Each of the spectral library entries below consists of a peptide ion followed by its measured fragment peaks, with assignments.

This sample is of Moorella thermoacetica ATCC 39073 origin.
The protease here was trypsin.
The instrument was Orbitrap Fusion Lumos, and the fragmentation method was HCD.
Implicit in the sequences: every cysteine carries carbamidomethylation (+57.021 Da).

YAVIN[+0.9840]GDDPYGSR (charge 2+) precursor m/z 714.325
- mz=579.289 I=100 annotation=y5
- mz=981.391 I=79 annotation=y9
- mz=235.108 I=74 annotation=b2
- mz=1094.475 I=39 annotation=y10
- mz=207.113 I=30 annotation=a2
- mz=334.176 I=24 annotation=b3
- mz=866.361 I=20 annotation=y8
- mz=136.076 I=19 annotation=immonium Y
- mz=185.165 I=15 annotation=internal VI-CO
- mz=694.317 I=14 annotation=y6
- mz=227.176 I=10
- mz=175.119 I=9 annotation=y1
- mz=1193.541 I=9 annotation=y11
- mz=680.375 I=9
- mz=1103.458 I=9
- mz=289.154 I=8
- mz=964.363 I=8 annotation=y9-NH3
- mz=1202.510 I=8
- mz=199.180 I=7
- mz=178.241 I=7
- mz=990.371 I=6
- mz=679.873 I=6
- mz=547.742 I=5 annotation=y10^2
- mz=120.081 I=4
- mz=562.257 I=4 annotation=y5-NH3
- mz=963.377 I=4 annotation=y9-H2O
- mz=1076.464 I=4 annotation=y10-H2O
- mz=876.328 I=4
- mz=809.340 I=3 annotation=y7
- mz=319.170 I=3 annotation=y3
- mz=386.214 I=3
- mz=213.160 I=3 annotation=internal VI
- mz=471.261 I=3
- mz=1264.570 I=3 annotation=y12
- mz=1262.670 I=3
- mz=440.137 I=3
- mz=806.452 I=3
- mz=504.252 I=3
- mz=210.026 I=3
- mz=707.396 I=2
How sure: high

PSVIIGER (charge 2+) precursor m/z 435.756
- mz=175.119 I=100 annotation=y1
- mz=187.144 I=91
- mz=215.139 I=32
- mz=221.096 I=28
- mz=773.453 I=17 annotation=y7
- mz=399.214 I=15
- mz=418.203 I=15
- mz=255.145 I=15
- mz=150.059 I=15
- mz=417.224 I=11
- mz=587.352 I=10 annotation=y5
- mz=233.165 I=9
- mz=686.421 I=9 annotation=y6
- mz=373.236 I=7
- mz=474.265 I=7 annotation=y4
- mz=272.172 I=6
- mz=158.093 I=6 annotation=y1-NH3
- mz=286.177 I=6
- mz=233.129 I=6
- mz=136.076 I=5
- mz=185.091 I=5 annotation=b2
- mz=261.124 I=4
- mz=271.177 I=4
- mz=261.161 I=4
- mz=400.243 I=4
- mz=120.081 I=4
- mz=321.157 I=3
- mz=167.082 I=3 annotation=b2-H2O
- mz=212.140 I=3
- mz=157.097 I=3 annotation=a2
- mz=266.151 I=3 annotation=b3-H2O
- mz=361.182 I=3 annotation=y3
- mz=284.161 I=3 annotation=b3
- mz=175.091 I=3
- mz=382.188 I=3
- mz=401.181 I=3
- mz=314.187 I=3
- mz=173.092 I=2
- mz=328.186 I=2
- mz=143.118 I=2
How sure: high